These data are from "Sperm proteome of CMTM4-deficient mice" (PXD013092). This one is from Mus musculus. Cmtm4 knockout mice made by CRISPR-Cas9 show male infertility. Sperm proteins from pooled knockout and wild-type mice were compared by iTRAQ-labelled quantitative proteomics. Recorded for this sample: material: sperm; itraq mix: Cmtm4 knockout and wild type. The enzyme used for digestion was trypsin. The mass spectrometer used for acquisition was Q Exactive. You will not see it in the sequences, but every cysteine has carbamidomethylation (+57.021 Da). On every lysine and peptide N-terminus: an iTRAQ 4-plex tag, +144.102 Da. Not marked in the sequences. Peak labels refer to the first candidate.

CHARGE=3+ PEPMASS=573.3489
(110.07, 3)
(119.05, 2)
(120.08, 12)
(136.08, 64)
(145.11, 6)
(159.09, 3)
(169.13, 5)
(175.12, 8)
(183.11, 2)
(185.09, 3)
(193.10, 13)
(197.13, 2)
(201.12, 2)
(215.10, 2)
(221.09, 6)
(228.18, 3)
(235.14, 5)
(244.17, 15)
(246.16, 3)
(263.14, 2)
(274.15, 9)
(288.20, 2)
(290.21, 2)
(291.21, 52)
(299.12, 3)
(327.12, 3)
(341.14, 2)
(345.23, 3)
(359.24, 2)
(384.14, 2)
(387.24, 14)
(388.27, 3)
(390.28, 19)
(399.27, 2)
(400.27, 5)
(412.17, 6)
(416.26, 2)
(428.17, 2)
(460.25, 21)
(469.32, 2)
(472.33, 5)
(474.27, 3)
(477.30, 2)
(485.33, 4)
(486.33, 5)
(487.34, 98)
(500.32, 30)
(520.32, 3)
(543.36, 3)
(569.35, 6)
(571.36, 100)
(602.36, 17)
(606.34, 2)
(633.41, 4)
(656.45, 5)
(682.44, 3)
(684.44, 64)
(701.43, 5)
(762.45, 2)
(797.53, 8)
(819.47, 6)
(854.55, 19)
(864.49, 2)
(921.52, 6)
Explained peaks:
291.21  y1 +K
390.28  y2 +V
487.34  y3 +P
244.17  y3++
602.36  y4 +D
701.43  y5 +V
864.49  y6 +Y
921.52  y7 +G
274.15  b1 +E
387.24  b2 +I
500.32  b3 +L
571.36  b4 +A
684.44  b5 +L
797.53  b6 +I
854.55  b7 +G
469.32  y3-H2O
246.16  a1
359.24  a2
472.33  a3
543.36  a4
656.45  a5
169.13  int(PV-CO)
193.10  int(GY-CO)
197.13  int(PV)
215.10  int(VD)
221.09  int(GY)
235.14  int(YV-CO)
263.14  int(YV)
136.08  Imm-Y
145.11  tag ion
Shortlist:
#1 EILALIGYVDPVK | confident
Chemical formula: C76[13C]6H136N16[15N]2O21; Precursor mass error: -1.2 ppm; Bonds covered: 12 of 12; Species: Mus musculus; Residues whose order the peaks leave open: none